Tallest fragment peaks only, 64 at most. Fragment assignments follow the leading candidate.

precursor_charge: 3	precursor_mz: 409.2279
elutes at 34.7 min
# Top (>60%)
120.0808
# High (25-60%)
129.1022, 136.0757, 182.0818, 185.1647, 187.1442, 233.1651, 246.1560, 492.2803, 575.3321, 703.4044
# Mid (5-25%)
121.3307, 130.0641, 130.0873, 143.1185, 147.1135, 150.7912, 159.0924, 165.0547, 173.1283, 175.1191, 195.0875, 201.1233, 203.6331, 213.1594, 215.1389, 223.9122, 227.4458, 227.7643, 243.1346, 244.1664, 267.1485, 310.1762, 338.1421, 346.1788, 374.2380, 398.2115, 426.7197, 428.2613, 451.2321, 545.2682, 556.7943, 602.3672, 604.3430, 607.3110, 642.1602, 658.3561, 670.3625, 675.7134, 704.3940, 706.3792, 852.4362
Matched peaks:
- 120.0808: F immonium
- 175.1191: y1
- 233.1651: a2
- 246.1560: y2
- 374.2380: b3
- 398.2115: y7++
- 426.7197: y8++
- 545.2682: y5
- 556.7943: y10++
- 658.3561: y6
- 852.4362: y8
ID: LFIGHLSPDAR
Chance of being right: 0.99
Monoisotopic mass: 1224.6615 Da
Precursor mass error: +0.3 ppm
Matched intensity: 28%
Cleavages seen: 7 of 10
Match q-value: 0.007
Observed mass: 1224.662 Da
Order not shown by the fragments: F2-I3, S7-D9

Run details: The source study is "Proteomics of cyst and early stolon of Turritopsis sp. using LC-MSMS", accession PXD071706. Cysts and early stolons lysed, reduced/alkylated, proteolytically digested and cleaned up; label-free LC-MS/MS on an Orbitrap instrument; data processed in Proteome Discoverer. Protein cleavage by trypsin. Measured on LTQ Orbitrap (HCD).